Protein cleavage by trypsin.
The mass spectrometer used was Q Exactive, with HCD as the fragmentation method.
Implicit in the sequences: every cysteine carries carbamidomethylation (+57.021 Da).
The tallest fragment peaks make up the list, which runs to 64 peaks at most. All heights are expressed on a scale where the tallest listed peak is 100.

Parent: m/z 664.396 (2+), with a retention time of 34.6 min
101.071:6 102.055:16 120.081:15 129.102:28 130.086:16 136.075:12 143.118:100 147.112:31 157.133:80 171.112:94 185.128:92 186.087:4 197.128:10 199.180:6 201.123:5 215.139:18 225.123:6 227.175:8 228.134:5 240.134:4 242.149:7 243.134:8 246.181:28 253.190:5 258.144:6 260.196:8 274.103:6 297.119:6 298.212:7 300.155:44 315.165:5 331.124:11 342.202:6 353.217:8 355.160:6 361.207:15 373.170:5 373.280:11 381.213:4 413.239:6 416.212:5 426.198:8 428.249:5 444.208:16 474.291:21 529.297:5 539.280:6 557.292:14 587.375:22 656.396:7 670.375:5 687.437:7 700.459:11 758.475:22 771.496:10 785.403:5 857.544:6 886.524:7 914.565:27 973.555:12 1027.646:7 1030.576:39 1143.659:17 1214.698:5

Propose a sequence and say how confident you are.
#1 LAIGSN[Deamidated]AIILDVK (99%)

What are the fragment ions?
y1-H2O	129.102
y1-NH3	130.086
int(IG-CO)	143.118
y1	147.112
a2	157.133
int(IG)	171.112
b2	185.128
int(II-CO)	199.180
int(II)	227.175
int(IGS-H2O)	240.134
int(AIG)	242.149
y2	246.181
int(IGS)	258.144
int(SN[Deamidated]A)	274.103
b3	298.212
int(N[Deamidated]AI)	300.155
int(GSN[Deamidated]A)	331.124
int(ILD)	342.202
y3	361.207
int(IGSN[Deamidated])	373.170
int(N[Deamidated]AII)	413.239
y4	474.291
a6	529.297
b6-H2O	539.280
b6	557.292
y5	587.375
y6	700.459
y7	771.496
y8	886.524
y9	973.555
y10	1030.576
y11	1143.659
y12	1214.698

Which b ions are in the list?
b2, b3 and b6.

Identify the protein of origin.
Pyrimidine-nucleoside phosphorylase (SAMN05660923_02551, A0A1H3CU02, Tepidimicrobium xylanilyticum), residues 189 to 201.

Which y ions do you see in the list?
y1, y2, y3, y4, y5, y6, y7, y8, y9, y10, y11 and y12.

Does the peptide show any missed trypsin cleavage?
Zero.